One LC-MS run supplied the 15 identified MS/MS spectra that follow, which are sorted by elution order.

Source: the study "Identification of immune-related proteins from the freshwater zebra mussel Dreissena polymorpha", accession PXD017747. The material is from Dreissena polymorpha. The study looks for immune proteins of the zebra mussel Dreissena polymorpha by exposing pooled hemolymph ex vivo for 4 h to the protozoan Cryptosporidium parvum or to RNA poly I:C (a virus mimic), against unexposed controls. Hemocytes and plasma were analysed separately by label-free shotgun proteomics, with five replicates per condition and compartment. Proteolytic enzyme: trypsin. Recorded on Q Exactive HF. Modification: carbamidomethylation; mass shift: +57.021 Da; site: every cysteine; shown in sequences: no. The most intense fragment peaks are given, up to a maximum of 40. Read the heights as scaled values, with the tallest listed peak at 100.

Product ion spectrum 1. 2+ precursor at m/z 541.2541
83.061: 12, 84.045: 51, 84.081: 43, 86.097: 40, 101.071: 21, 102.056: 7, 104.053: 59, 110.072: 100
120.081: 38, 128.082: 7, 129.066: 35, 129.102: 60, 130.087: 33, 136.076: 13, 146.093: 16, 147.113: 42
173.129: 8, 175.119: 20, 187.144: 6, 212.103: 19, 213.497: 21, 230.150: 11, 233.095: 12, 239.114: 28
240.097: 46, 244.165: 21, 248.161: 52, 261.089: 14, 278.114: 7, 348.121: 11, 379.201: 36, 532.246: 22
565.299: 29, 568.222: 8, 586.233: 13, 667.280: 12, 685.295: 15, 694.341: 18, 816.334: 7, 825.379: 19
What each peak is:
- 84.045: imm(E-H2O)
- 84.081: imm(K-NH3)
- 101.071: a1
- 102.056: imm(E)
- 104.053: imm(M)
- 129.102: y1-H2O
- 130.087: y1-NH3
- 147.113: y1
- 230.150: y2-H2O
- 233.095: internal MT
- 239.114: b2-H2O
- 240.097: b2-NH3
- 248.161: y2
- 261.089: internal ME
- 348.121: internal MES
- 379.201: y3
- 532.246: precursor-H2O++
- 565.299: y5
- 586.233: b5-H2O
- 685.295: b6-H2O
- 694.341: y6
- 816.334: b7-H2O
- 825.379: y7
Best candidate: QQMESVMTK
Match probability: 99%
Modifications: none | Mass error: -0.7 ppm | Intensity explained: 63% | Cleavages seen: 6 of 8

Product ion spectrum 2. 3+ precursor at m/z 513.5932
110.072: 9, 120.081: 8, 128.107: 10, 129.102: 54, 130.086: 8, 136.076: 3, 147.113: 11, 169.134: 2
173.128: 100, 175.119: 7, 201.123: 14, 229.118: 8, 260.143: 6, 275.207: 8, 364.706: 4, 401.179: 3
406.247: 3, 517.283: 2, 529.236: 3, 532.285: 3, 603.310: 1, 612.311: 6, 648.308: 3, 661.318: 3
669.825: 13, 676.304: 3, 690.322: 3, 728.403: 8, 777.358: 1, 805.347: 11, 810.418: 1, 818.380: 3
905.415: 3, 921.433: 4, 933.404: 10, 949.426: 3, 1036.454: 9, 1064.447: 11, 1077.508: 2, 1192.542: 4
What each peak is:
- 120.081: imm(F)
- 129.102: y1-H2O
- 130.086: y1-NH3
- 147.113: y1
- 173.128: a2
- 201.123: b2
- 229.118: internal ID
- 260.143: internal MK
- 275.207: y2
- 401.179: internal DER
- 406.247: y3
- 517.283: y4-NH3
- 529.236: internal DERQ
- 603.310: y9-H2O++
- 612.311: y9++
- 661.318: y10-NH3++
- 669.825: y10++
- 810.418: y6
Best candidate: SIDERQFEQMKK
Match probability: 99%
Modifications: none | Mass error: +1.2 ppm | Intensity explained: 69% | Cleavages seen: 6 of 11

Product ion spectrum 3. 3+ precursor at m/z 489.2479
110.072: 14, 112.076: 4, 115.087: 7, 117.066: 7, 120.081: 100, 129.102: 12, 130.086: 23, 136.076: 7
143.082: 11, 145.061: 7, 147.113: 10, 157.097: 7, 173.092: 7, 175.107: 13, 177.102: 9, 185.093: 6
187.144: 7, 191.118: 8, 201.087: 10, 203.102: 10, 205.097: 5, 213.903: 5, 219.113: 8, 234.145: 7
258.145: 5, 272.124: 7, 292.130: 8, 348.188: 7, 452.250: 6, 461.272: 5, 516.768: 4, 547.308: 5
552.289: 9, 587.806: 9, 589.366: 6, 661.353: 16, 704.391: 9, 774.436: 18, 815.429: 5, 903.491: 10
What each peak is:
- 115.087: internal AA-CO
- 117.066: a2
- 120.081: imm(F)
- 129.102: y1-H2O
- 130.086: y1-NH3
- 143.082: internal AA
- 145.061: b2
- 147.113: y1
- 173.092: internal AE-CO
- 177.102: internal GF-CO
- 191.118: internal FA-CO
- 201.087: internal AE
- 205.097: internal GF
- 219.113: internal FA
- 234.145: y2
- 272.124: internal AAE
- 292.130: b3
- 348.188: y3
- 452.250: y8++
- 461.272: y4
- 516.768: y9++
- 552.289: y10++
- 587.806: y11++
- 589.366: y5
- 704.391: y6
- 815.429: y7-NH3
- 903.491: y8
Best candidate: SGFAAEAQDKINSK
Match probability: 99%
Modifications: none | Mass error: +0.7 ppm | Intensity explained: 73% | Cleavages seen: 11 of 13

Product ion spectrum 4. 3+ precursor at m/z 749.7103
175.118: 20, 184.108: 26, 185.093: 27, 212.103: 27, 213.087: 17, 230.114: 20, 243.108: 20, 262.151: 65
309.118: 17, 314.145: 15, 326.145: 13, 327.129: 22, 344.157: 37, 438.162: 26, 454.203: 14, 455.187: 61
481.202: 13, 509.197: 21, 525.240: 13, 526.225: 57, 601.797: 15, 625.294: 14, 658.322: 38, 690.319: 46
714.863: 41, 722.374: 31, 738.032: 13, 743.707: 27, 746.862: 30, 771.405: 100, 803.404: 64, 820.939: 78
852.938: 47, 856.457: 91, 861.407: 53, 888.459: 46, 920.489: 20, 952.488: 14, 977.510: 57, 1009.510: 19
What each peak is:
- 175.118: y1
- 212.103: b2-H2O
- 213.087: b2-NH3
- 230.114: b2
- 243.108: internal NQ
- 262.151: y2
- 314.145: internal NQA
- 326.145: b3-H2O
- 327.129: b3-NH3
- 344.157: b3
- 454.203: b4-H2O
- 455.187: b4-NH3
- 525.240: b5-H2O
- 526.225: b5-NH3
- 625.294: b6-NH3
- 658.322: y12-CH4SO++
- 690.319: y12++
- 714.863: y13-CH4SO++
- 743.707: precursor-H2O+++
- 746.862: y13++
- 771.405: y14-CH4SO++
- 803.404: y14++
- 820.939: y15-CH4SO++
- 852.938: y15++
- 856.457: y16-CH4SO++
- 861.407: y8
- 888.459: y16++
- 920.489: y17-CH4SO++
- 952.488: y17++
- 977.510: y18-CH4SO++
- 1009.510: y18++
Best candidate: QTNQAVLISM(ox)QRPGSQTESR
Match probability: 99%
Modifications: oxidation on M10 | Mass error: +0.8 ppm | Intensity explained: 86% | Cleavages seen: 10 of 19

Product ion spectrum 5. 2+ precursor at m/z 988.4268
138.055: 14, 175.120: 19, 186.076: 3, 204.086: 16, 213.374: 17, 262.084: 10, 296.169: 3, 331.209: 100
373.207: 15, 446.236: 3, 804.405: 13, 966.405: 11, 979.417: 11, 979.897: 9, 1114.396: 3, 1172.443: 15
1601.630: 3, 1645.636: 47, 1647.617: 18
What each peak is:
- 175.120: y1
- 262.084: b2
- 331.209: y3
- 446.236: y4
- 804.405: y7
- 979.417: precursor-H2O++
- 979.897: precursor-NH3++
- 1172.443: b9
- 1645.636: b13
Best candidate: TCYTNTCRDCVVDGVR
Match probability: 90%
Modifications: only the fixed ones | Mass error: +2.2 ppm | Intensity explained: 69% | Cleavages seen: 5 of 15

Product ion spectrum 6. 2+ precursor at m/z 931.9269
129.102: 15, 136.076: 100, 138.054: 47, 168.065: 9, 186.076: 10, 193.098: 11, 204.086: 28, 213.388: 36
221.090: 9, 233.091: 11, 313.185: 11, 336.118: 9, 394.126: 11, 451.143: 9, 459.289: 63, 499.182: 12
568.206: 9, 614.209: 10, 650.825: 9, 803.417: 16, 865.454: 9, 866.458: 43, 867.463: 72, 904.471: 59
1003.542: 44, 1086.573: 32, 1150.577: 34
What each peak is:
- 129.102: y1-H2O
- 136.076: imm(Y)
- 193.098: a2
- 221.090: b2
- 313.185: internal PSK
- 336.118: internal GYD
- 394.126: internal YDD
- 451.143: internal GYDD
- 459.289: y4
- 499.182: b4
- 614.209: b5
- 803.417: y7
- 904.471: y8
- 1003.542: y9
- 1086.573: y10-CH4SO
- 1150.577: y10
Best candidate: YGYDDVM(ox)VTTENPSKK
Match probability: 99%
Modifications: oxidation on M7 | Mass error: -0.6 ppm | Intensity explained: 61% | Cleavages seen: 8 of 15

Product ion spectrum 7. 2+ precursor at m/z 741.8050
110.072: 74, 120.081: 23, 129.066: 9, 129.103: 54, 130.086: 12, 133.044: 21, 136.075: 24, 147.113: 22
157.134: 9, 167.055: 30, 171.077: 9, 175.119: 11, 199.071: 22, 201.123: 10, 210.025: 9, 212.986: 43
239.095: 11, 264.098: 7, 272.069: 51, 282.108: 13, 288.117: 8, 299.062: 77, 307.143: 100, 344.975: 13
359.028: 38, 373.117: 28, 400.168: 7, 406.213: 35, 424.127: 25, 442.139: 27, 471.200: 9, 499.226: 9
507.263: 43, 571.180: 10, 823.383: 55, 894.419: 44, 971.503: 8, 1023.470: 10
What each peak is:
- 129.066: internal AG
- 129.103: y1-H2O
- 130.086: y1-NH3
- 133.044: imm(C(cam))
- 147.113: y1
- 201.123: internal VT
- 272.069: b2
- 307.143: y2
- 373.117: b3
- 406.213: y3
- 442.139: b4-H2O
- 507.263: y4
- 571.180: b5-H2O
- 823.383: y7
- 894.419: y8
- 1023.470: y9
Best candidate: (pyro)-QCTSEAGCVTVCK
Match probability: 99%
Modifications: cyclisation to pyroglutamate on the N-terminus | Mass error: +0.4 ppm | Intensity explained: 52% | Cleavages seen: 9 of 12

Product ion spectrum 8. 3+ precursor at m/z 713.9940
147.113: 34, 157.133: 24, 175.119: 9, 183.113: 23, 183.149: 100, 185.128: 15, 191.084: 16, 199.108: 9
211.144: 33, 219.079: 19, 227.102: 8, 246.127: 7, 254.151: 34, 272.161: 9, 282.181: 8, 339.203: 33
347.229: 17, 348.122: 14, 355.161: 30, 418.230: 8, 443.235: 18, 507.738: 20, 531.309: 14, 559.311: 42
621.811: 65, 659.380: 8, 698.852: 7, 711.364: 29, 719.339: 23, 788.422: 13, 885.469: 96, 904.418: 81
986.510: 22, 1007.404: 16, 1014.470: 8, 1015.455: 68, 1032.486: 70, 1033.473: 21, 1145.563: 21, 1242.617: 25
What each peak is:
- 147.113: y1
- 191.084: a2
- 219.079: b2
- 348.122: b3
- 355.161: internal PEQ
- 418.230: y4
- 443.235: y8++
- 531.309: y5
- 659.380: y6
- 788.422: y7
- 885.469: y8
- 986.510: y9
- 1007.404: b8
Best candidate: M(ox)AEKQECNFTPEQLAEAK
Match probability: 99%
Modifications: oxidation on M1 | Mass error: -0.5 ppm | Intensity explained: 28% | Cleavages seen: 10 of 17

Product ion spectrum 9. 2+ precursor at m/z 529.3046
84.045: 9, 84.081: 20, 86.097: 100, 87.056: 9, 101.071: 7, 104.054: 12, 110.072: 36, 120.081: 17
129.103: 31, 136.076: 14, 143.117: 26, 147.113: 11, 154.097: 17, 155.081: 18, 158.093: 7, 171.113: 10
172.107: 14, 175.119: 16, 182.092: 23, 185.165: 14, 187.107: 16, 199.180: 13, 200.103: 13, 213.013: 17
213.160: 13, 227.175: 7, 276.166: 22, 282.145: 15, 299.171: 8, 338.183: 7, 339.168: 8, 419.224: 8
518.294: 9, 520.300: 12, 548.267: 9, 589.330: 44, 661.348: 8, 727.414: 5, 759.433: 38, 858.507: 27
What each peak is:
- 84.045: imm(E-H2O)
- 86.097: imm(L/I)
- 101.071: a1
- 143.117: internal AV-CO
- 158.093: y1-NH3
- 171.113: internal AV
- 172.107: a2
- 175.119: y1
- 182.092: b2-H2O
- 200.103: b2
- 276.166: y2
- 282.145: b3-NH3
- 299.171: b3
- 338.183: b4-H2O
- 339.168: b4-NH3
- 518.294: y4
- 520.300: precursor-H2O++
- 589.330: y5
- 759.433: y7
- 858.507: y8
Best candidate: QAVGIALETR
Match probability: 99%
Modifications: none | Mass error: +1.8 ppm | Intensity explained: 58% | Cleavages seen: 6 of 9

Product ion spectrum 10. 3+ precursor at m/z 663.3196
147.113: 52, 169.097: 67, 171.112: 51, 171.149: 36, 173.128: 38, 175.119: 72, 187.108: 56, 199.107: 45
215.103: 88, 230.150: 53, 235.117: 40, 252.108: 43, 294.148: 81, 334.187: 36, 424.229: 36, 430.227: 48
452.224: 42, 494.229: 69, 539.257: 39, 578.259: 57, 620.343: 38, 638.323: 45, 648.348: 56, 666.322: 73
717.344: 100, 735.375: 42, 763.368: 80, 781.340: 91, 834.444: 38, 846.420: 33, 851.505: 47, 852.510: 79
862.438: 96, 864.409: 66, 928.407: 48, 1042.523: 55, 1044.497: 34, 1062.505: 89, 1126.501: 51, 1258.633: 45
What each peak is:
- 147.113: y1
- 187.108: a2
- 215.103: b2
- 230.150: y2-CH4SO
- 294.148: y2
- 334.187: internal HPV
- 430.227: y4-CH4SO
- 452.224: internal SINH
- 494.229: y4
- 638.323: a6
- 666.322: b6
- 717.344: y7-CH4SO
- 735.375: a7
- 763.368: b7
- 781.340: y7
- 834.444: a8
- 862.438: b8
- 864.409: y8-CH4SO
- 928.407: y8
- 1042.523: b10-H2O
- 1062.505: y10-CH4SO
- 1126.501: y10
- 1258.633: y12-CH4SO
Best candidate: VDSINHPVPTFGTEAEM(ox)K
Match probability: 99%
Modifications: oxidation on M17 | Mass error: +0.6 ppm | Intensity explained: 64% | Cleavages seen: 9 of 17

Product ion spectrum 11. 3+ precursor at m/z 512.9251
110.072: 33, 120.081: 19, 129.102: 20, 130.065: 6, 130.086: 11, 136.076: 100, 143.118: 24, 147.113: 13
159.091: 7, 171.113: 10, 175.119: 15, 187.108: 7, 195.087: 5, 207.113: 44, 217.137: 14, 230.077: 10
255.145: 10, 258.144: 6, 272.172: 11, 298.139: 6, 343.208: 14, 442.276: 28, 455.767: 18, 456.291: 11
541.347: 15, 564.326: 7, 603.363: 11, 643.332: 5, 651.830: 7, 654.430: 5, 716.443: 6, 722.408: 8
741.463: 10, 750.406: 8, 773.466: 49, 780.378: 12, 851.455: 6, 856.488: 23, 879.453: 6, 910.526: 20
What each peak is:
- 110.072: imm(H)
- 120.081: imm(F)
- 136.076: imm(Y)
- 143.118: internal GL-CO
- 171.113: internal GL
- 175.119: y1
- 195.087: internal HG
- 207.113: a2
- 230.077: internal DN
- 255.145: y2-NH3
- 272.172: y2
- 343.208: y3
- 455.767: y8++
- 456.291: y4
- 603.363: y5
- 651.830: y11++
- 716.443: y6
- 773.466: y7
- 910.526: y8
Best candidate: AYDNYHGLFIAPR
Match probability: 99%
Modifications: none | Mass error: +0.9 ppm | Intensity explained: 65% | Cleavages seen: 9 of 12

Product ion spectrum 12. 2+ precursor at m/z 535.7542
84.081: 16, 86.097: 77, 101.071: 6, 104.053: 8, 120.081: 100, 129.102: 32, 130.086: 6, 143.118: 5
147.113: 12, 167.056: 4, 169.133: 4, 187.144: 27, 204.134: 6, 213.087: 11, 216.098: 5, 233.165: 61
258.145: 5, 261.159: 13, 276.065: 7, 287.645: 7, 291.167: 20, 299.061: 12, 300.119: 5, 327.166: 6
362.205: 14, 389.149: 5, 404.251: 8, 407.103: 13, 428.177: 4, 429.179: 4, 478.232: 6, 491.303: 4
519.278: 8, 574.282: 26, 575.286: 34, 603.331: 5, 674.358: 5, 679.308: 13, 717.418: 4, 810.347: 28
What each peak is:
- 84.081: imm(K-NH3)
- 86.097: imm(L/I)
- 104.053: imm(M)
- 120.081: imm(F)
- 129.102: y1-H2O
- 130.086: y1-NH3
- 147.113: y1
- 204.134: y2
- 233.165: a2
- 258.145: internal LSG
- 261.159: b2
- 276.065: internal CD
- 291.167: y3
- 389.149: internal CDL
- 404.251: y4
- 407.103: internal MCD
- 519.278: y5
- 679.308: y6
- 810.347: y7
Best candidate: FLMCDLSGK
Match probability: 99%
Modifications: only the fixed ones | Mass error: +0.2 ppm | Intensity explained: 69% | Cleavages seen: 7 of 8

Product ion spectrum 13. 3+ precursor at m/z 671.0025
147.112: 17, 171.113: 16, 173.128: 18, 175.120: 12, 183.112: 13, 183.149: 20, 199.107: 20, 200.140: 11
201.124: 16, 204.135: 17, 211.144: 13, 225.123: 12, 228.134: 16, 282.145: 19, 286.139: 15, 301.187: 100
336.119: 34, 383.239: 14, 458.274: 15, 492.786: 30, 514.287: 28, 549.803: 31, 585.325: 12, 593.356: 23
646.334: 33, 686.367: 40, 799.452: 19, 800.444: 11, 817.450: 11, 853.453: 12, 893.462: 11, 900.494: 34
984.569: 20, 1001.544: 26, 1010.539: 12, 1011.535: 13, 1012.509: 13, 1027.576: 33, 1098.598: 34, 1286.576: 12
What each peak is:
- 175.120: y1
- 286.139: b3
- 593.356: y5
- 1012.509: y9
- 1286.576: y12
Best candidate: DGLLNIVGGCCGTTPAHIR
Match probability: 90%
Modifications: only the fixed ones | Mass error: +4.1 ppm | Intensity explained: 9% | Cleavages seen: 5 of 18

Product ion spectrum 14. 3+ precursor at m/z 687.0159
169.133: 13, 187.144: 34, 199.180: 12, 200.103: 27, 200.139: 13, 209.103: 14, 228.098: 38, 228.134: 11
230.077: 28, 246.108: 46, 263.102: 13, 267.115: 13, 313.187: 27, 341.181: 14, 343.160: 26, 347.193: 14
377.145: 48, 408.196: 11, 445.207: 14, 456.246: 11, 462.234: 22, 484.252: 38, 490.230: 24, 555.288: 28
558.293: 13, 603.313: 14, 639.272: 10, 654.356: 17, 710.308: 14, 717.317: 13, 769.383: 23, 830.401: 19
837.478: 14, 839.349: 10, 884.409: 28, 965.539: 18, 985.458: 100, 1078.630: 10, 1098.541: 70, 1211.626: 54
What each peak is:
- 200.139: internal NI-CO
- 209.103: internal AH
- 228.098: b3-H2O
- 228.134: internal NI
- 230.077: internal DN
- 246.108: b3
- 263.102: internal FD
- 341.181: b4-H2O
- 343.160: internal DNI
- 347.193: y3
- 377.145: internal FDN
- 456.246: internal DNIL
- 484.252: y4
- 490.230: internal IFDN
- 555.288: y5
- 654.356: y6
- 717.317: b7-H2O
- 769.383: y7
- 830.401: b8-H2O
- 884.409: y8
- 985.458: y9
- 1098.541: y10
- 1211.626: y11
Best candidate: SGTIFDNILITDDVAHAEK
Match probability: 99%
Modifications: none | Mass error: -0.5 ppm | Intensity explained: 71% | Cleavages seen: 10 of 18

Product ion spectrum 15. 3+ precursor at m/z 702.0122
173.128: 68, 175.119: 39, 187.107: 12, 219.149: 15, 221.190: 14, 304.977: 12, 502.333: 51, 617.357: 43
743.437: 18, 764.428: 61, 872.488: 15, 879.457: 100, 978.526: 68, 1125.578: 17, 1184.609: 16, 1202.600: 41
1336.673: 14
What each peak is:
- 175.119: y1
- 187.107: b2
- 502.333: y4
- 617.357: y5
- 764.428: y6
- 879.457: y7
- 978.526: y8
- 1125.578: y9
- 1336.673: y12-H2O
Best candidate: VSYADDVGATFVDFDTLLR
Match probability: 90%
Modifications: none | Mass error: -0.6 ppm | Intensity explained: 67% | Cleavages seen: 8 of 18